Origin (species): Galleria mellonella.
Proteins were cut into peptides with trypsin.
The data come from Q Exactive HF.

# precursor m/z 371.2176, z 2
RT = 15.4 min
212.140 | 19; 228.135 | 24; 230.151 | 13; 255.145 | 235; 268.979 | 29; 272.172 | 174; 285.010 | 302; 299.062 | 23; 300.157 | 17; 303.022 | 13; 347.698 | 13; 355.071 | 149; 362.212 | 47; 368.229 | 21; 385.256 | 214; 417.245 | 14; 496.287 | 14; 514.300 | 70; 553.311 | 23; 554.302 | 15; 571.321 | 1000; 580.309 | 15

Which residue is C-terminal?
The residue is arginine (R).

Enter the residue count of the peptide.
7 amino acid residues.

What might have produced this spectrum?
GLGEIPR [98%]

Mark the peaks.
272.172,y2+
385.256,y3+
514.300,y4+
571.321,y5+
228.135,b3+
255.145,y2-NH3+
368.229,y3-NH3+
496.287,y4-H2O+
553.311,y5-H2O+
362.212,precursor-H2O++
300.157,internal LGE

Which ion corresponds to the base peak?
The ion observed at m/z 571.321 is y5+. It represents the last 5 residues (GEIPR), charge 1+.

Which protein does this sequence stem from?
Arylphorin (LOC113516268, Q24995), residues 285 to 291 (other genes whose proteins hold it: 1).

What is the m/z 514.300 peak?
m/z 514.300 is identified as y4+, representing the last 4 residues (EIPR), charge 1+.

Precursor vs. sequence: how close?
Calculated m/z 371.2163 implies an error of +3.4 ppm.